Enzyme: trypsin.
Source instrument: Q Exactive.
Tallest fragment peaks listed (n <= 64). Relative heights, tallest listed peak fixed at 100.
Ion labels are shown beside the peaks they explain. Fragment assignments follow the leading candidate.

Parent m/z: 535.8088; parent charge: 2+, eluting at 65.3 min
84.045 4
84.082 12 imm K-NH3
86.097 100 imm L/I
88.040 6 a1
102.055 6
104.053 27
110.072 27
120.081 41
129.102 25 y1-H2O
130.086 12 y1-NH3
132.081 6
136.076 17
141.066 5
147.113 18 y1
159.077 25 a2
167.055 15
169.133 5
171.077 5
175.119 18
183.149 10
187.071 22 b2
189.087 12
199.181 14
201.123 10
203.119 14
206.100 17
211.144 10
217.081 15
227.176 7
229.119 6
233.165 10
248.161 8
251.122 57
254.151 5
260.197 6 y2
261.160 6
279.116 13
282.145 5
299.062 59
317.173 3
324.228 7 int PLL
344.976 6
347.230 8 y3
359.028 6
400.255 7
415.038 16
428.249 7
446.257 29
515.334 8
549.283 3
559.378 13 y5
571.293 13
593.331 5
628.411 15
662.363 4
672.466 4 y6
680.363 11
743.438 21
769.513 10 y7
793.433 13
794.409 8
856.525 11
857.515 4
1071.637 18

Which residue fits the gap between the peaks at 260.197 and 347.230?
The peaks are 87.033 apart, matching serine (S) with residue mass 87.032.

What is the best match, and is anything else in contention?
DADPLLVSLK (prob. 0.99)

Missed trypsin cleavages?
Zero.